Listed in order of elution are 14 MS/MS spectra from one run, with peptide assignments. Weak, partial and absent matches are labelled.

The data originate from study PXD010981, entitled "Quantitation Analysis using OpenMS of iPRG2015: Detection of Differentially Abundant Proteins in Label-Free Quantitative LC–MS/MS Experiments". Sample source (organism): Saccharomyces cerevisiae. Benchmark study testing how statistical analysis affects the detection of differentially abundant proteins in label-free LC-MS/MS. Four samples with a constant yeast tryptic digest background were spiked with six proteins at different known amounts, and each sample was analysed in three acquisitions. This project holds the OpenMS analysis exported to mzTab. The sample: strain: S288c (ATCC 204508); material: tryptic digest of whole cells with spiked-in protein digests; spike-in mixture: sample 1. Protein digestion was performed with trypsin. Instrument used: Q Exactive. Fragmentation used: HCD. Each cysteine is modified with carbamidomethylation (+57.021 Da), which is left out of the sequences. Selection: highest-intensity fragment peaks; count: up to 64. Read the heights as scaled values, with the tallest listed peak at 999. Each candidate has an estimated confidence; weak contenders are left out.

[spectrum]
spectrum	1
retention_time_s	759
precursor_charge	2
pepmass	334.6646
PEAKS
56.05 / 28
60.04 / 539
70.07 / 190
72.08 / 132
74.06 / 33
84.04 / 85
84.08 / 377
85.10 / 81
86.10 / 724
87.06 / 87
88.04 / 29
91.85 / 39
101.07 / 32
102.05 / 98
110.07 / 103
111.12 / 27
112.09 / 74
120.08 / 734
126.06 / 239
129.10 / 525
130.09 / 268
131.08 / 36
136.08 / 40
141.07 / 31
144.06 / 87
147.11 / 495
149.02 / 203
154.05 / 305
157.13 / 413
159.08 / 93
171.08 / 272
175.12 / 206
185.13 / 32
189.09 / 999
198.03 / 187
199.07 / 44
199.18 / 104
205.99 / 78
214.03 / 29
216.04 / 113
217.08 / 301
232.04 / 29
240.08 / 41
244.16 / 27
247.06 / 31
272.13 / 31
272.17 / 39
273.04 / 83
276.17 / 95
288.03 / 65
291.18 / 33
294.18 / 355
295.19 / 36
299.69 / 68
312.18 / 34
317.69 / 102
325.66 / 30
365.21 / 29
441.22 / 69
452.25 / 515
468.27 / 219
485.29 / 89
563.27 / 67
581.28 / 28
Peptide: none found

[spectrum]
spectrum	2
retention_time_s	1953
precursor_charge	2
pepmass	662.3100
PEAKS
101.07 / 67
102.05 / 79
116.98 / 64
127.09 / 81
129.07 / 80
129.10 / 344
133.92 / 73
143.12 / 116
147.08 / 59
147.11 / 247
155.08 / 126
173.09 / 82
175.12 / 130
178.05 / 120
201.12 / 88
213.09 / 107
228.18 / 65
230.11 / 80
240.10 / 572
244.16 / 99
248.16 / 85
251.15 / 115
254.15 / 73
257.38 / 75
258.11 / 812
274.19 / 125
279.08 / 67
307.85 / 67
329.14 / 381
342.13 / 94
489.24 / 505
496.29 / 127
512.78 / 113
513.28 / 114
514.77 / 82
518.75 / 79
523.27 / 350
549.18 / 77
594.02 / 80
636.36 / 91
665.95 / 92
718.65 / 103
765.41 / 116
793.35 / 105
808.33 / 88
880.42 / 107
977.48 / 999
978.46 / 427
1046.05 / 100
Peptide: SSTAPDEISTSTK (good, 90%)
Chemical formula: C53H90N14O25
Residues whose order the peaks leave open: S1-A4, S9-S11
Fragment annotation: 147.11 -> y1; 248.16 -> y2; 523.27 -> y5; 636.36 -> y6; 765.41 -> y7; 880.42 -> y8; 977.48 -> y9; 489.24 -> y9^2+; 129.10 -> y1-H2O; 258.11 -> b3-H2O; 329.14 -> b4-H2O; 147.08 -> a2; 155.08 -> internal-TA-H2O; 173.09 -> internal-TA; 201.12 -> internal-IS; 213.09 -> internal-PD; 102.05 -> Imm-E

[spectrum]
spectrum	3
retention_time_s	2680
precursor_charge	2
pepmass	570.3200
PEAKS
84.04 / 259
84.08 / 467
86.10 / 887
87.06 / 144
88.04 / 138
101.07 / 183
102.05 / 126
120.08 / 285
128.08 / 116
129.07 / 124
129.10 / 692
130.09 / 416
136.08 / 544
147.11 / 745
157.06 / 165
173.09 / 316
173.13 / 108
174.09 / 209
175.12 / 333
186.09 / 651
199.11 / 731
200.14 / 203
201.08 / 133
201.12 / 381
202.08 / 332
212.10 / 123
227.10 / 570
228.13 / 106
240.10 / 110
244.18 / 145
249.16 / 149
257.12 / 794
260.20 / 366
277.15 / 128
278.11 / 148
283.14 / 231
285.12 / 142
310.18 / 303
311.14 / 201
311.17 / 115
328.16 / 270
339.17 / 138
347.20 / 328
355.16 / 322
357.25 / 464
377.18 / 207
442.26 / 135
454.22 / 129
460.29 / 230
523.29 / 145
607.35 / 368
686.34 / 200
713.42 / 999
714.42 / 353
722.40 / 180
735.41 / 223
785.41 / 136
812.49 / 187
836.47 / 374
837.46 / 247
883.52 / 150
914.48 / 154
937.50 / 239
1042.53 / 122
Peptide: no confident match

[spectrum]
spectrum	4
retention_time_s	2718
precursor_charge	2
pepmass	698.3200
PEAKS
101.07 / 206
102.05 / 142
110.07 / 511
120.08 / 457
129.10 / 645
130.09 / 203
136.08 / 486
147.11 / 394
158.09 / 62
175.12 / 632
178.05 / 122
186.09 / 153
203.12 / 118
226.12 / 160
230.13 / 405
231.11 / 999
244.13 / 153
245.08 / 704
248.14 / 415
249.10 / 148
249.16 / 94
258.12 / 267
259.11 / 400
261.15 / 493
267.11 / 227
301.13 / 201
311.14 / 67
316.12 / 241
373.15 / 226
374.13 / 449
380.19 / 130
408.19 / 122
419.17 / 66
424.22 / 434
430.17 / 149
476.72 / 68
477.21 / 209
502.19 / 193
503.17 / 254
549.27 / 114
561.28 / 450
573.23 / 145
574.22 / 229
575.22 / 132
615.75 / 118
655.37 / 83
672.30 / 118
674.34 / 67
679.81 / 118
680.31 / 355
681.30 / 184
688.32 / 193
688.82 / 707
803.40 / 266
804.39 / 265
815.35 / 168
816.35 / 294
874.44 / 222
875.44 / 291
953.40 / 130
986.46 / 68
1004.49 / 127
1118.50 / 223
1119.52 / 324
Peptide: no peptide assigned

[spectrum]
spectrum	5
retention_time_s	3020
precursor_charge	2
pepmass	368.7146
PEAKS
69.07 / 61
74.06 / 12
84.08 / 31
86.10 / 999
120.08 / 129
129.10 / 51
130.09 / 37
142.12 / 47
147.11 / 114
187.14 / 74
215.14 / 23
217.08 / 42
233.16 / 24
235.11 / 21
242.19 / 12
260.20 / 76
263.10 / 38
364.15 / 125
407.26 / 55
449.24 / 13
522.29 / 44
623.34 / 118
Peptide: not identified

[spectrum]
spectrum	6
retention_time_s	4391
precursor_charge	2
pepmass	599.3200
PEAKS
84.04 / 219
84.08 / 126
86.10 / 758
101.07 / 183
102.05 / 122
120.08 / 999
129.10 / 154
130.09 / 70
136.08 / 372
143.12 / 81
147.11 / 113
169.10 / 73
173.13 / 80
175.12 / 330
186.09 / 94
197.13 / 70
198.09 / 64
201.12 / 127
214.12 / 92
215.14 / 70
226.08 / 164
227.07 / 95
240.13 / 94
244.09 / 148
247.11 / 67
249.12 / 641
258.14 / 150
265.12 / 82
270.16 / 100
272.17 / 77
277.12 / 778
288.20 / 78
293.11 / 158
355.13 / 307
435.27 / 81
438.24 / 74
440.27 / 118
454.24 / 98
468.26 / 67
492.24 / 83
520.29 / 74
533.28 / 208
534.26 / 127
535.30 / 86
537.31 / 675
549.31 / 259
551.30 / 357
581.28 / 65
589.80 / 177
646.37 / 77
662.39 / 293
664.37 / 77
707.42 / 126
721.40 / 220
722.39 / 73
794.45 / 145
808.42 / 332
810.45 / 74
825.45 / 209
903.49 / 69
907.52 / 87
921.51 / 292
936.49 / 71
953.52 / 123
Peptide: unknown

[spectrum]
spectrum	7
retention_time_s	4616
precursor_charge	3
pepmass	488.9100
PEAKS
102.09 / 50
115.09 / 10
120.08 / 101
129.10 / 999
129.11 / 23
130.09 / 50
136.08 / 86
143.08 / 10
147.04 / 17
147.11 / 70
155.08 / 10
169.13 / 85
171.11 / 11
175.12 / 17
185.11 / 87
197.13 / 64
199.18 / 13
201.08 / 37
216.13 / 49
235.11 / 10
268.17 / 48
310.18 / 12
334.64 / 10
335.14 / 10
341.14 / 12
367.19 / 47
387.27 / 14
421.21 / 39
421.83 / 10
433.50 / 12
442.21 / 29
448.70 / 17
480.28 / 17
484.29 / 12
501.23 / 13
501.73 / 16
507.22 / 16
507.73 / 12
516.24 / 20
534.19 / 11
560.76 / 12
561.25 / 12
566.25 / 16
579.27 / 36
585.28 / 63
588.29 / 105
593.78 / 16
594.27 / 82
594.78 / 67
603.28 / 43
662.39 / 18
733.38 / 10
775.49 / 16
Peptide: no reliable match

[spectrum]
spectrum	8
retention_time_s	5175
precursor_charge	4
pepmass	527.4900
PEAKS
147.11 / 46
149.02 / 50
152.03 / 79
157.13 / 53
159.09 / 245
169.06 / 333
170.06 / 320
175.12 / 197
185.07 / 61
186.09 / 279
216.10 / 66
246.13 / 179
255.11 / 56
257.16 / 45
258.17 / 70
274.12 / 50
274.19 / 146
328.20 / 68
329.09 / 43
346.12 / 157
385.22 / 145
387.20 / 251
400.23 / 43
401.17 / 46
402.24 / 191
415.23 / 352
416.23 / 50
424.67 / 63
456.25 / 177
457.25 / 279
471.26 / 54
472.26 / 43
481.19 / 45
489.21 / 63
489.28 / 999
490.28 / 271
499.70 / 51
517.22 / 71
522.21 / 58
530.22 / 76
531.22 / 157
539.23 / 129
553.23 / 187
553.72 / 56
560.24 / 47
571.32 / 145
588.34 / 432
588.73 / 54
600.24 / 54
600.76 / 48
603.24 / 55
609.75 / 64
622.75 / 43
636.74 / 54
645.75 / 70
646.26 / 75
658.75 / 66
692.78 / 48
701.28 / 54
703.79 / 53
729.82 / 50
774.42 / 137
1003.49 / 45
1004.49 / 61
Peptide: unidentified

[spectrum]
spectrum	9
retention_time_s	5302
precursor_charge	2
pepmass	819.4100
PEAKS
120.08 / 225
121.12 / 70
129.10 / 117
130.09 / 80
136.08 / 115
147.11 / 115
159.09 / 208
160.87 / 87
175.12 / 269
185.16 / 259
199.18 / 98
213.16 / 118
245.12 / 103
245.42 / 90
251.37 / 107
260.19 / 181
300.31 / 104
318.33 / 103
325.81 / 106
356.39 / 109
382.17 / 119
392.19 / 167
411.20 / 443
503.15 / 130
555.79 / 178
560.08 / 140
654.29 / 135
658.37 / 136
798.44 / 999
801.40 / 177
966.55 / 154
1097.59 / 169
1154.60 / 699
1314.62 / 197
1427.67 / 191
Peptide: unassigned

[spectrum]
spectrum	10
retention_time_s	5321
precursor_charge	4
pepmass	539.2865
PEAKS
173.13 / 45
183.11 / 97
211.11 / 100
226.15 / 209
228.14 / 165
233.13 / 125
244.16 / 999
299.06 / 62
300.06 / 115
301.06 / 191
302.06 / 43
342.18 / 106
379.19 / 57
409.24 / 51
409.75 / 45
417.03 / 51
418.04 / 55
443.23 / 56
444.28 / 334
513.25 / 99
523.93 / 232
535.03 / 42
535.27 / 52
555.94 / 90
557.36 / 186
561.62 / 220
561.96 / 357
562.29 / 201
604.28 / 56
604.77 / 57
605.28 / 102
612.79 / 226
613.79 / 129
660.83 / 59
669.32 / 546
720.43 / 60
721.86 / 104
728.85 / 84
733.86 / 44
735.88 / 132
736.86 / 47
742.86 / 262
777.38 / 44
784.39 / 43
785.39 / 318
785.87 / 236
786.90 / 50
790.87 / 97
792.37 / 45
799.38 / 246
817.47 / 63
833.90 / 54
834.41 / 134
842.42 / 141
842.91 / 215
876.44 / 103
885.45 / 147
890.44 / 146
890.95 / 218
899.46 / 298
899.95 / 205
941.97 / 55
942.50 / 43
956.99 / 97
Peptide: no peptide assigned

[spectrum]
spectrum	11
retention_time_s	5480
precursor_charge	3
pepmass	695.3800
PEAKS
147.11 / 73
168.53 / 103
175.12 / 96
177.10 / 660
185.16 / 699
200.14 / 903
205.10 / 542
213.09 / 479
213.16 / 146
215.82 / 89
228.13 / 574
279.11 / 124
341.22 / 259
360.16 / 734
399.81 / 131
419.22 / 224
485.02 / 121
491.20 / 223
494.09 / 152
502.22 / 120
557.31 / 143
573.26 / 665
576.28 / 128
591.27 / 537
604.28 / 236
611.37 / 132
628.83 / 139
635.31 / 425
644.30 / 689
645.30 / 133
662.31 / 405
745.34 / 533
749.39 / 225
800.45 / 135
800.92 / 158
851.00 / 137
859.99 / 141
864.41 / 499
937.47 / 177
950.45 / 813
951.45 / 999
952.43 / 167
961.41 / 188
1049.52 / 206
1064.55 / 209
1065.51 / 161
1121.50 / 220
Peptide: no peptide assigned

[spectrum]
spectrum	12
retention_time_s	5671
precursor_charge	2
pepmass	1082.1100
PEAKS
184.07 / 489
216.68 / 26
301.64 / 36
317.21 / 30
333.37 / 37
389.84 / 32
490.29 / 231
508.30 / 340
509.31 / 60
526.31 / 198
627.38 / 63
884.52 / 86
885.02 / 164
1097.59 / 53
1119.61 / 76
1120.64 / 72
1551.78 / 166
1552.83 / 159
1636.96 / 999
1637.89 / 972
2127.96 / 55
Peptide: none found

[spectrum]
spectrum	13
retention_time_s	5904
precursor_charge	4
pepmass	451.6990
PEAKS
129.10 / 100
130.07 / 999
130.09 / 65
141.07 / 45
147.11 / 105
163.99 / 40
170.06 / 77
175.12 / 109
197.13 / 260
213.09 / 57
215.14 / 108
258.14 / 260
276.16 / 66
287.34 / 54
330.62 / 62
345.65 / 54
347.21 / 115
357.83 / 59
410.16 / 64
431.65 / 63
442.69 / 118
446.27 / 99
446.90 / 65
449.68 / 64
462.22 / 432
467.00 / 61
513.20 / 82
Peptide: no confident match

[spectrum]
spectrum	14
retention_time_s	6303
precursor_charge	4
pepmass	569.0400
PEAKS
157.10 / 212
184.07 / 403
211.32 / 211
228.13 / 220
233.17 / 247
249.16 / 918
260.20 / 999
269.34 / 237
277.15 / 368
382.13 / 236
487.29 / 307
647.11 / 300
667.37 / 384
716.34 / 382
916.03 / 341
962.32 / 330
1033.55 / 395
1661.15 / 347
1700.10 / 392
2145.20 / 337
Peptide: no confident match